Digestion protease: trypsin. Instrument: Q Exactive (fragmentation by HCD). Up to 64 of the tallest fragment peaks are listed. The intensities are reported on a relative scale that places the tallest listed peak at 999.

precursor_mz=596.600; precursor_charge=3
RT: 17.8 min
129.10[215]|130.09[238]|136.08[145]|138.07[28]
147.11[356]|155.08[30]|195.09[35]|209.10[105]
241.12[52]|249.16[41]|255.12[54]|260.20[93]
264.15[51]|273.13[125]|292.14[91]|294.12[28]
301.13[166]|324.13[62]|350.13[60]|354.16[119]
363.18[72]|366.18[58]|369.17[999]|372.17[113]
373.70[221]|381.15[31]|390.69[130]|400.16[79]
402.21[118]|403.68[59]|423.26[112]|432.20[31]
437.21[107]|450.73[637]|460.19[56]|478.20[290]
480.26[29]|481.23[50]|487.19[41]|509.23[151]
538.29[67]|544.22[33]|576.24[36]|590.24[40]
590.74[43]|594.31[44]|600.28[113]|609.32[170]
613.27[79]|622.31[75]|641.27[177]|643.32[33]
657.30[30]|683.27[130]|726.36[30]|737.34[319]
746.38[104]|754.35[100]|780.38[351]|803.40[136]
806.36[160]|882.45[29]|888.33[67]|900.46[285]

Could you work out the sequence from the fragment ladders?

Converting the precursor at m/z 596.600 (3+) to neutral mass gives 1786.778 Da.

y ladder as read from the C-terminus, with water plus a proton (19.018) as the base:
y1 147.11: +128.09 = K
y2 260.20: +113.09 = L/I
y3 423.26: +163.06 = Y
y4 538.29: +115.03 = D
y5 609.32: +71.03 = A
y6 746.38: +137.06 = H
y7 803.40: +57.02 = G
y8 900.46: +97.06 = P
End of the y ladder to MH+: 887.33 = a gap (residues unknown)

b ladder as read from the N-terminus, with a proton (1.007) as the base:
b2 301.13: +300.12 = a gap that fits H + Y, or N + W (order open)
b3 372.17: +71.04 = A
b4 509.23: +137.06 = H
b5 622.31: +113.08 = L/I
b6 737.34: +115.03 = D
b7 888.33: +150.99 = C(+47.98)

Partial sequence: {300.12}AHLDC(triox)PGHADYLK. L stands for leucine or isoleucine, which have the same mass.

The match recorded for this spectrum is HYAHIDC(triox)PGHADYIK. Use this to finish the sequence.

300.12: HY, 300.122 by calculation
Its calculated mass is 1786.773 Da, and the precursor gives 1786.778.

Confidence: 0.90
Labelled peaks:
369.17 → b6^2
450.73 → y8^2
147.11 → y1
737.34 → b6
478.20 → internal-PGHAD
900.46 → y8
130.09 → y1-NH3
373.70 → y6^2
129.10 → y1-H2O
641.27 → internal-PGHADY
609.32 → y5
301.13 → b2
509.23 → b4
136.08 → imm(Y)
803.40 → y7
683.27 → b12^2
273.13 → a2
354.16 → b3-H2O
402.21 → y7^2
372.17 → b3
423.26 → y3
437.21 → internal-AHID
209.10 → internal-AH
746.38 → y6
260.20 → y2
292.14 → internal-PGH
622.31 → b5
363.18 → internal-PGHA
538.29 → y4
888.33 → b7
324.13 → internal-HAD
350.13 → internal-ADY
366.18 → internal-HID
255.12 → b4^2
481.23 → a4
594.31 → a5
590.74 → b10^2+i
487.19 → internal-HADY
590.24 → b10^2
195.09 → internal-GH
381.15 → internal-GHAD
155.08 → internal-PG
882.45 → y8-H2O